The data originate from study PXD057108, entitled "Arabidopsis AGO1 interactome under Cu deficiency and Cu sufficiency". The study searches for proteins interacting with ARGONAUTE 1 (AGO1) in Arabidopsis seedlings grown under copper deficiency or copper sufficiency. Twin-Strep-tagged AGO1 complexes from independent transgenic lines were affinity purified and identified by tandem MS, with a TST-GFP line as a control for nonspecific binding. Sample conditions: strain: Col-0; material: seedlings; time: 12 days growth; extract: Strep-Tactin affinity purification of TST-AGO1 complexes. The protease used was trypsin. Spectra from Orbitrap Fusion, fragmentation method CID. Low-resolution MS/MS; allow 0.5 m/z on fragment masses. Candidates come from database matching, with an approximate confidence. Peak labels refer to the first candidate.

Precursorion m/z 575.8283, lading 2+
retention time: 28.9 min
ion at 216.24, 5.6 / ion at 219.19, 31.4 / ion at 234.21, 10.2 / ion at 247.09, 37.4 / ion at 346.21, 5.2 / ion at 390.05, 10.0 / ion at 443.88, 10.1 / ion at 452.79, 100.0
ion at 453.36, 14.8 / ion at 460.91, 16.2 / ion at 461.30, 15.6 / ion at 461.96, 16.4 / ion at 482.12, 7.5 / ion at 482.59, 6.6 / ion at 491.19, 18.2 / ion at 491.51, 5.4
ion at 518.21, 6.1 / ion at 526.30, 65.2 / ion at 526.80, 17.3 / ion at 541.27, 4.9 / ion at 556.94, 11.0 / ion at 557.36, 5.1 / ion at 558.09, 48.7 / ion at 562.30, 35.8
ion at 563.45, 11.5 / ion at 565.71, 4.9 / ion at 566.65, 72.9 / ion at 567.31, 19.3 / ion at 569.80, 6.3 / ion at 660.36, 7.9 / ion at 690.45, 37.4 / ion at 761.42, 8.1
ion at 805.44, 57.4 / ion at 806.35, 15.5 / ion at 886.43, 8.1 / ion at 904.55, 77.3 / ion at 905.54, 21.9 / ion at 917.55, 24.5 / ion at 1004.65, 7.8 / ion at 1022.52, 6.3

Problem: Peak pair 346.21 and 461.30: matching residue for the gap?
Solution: The gap amounts to 115.09; the matching residue is aspartate (D) at residue mass 115.03.

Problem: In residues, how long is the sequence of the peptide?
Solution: Length: 11 residues.

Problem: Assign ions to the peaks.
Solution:
452.79	y9^2
904.55	y9
566.65	prec-H2O^2
526.30	y10^2
805.44	y8
247.09	b2
690.45	y7
562.30	y6
219.19	a2
917.55	b9
905.54	y9 iso1
491.19	y5
461.30	b4
806.35	y8 iso1
563.45	y6 iso1
234.21	y2
443.88	y9-H2O^2
390.05	y4
761.42	b7
886.43	y9-H2O
660.36	b6
1004.65	b10
216.24	y2-H2O
346.21	b3

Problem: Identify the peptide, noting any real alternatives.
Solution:
* VFVDKATGVSK (prob. 99%)

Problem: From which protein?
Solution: RNA-binding protein BRN1 (BRN1, Q8LFS6), residues 380 to 390; number of other genes with the same peptide: 2.

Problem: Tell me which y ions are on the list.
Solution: y2, y4, y5, y6, y7, y8, y9 and y10.

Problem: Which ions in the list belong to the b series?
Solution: b2, b3, b4, b6, b7, b9 and b10.

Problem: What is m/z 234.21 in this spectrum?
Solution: The peak at m/z 234.21 comes from y2, that is, the last 2 residues (SK), charge 1+.